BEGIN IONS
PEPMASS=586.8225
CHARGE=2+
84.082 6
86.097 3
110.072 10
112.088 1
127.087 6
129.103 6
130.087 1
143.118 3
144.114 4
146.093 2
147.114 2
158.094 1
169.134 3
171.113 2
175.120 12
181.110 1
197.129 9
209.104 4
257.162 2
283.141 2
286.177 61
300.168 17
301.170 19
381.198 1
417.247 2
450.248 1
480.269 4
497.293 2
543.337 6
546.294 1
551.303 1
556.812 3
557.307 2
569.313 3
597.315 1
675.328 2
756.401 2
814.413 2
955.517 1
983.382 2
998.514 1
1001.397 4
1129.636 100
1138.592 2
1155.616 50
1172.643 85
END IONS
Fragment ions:
- y_1 +R, 175.120
- y_3 +IE, 417.247
- y_4 +E, 546.294
- y_5 +E, 675.328
- b_2 +GI, 171.113
- b_6, 756.401
- y_1-NH3, 158.094
- y_6-NH3, 814.413
- a_2, 143.118
- prec, 1172.643
- imm L/I, 86.097
- imm R-NH3, 112.088
Peptide candidates:
- GIK(+43.01)REEIER (0.20)
- (+43.01)-GIKREEIER (0.15)
Positional isomers that this scan does not fully resolve.
Observed mass: 1171.630 Da

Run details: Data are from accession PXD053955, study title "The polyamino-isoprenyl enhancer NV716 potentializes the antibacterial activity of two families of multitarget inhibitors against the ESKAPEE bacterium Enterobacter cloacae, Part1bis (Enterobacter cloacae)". Source organism: Enterobacter cloacae. Conditions of this sample: strain: ATCC 23355; material: cell lysate; extract: streptavidin enrichment of click-labelled proteins. Digestion enzyme: trypsin. Which instrument? Q Exactive Plus. Fragment peaks have been charge-reduced to 1+ wherever their charge could be determined.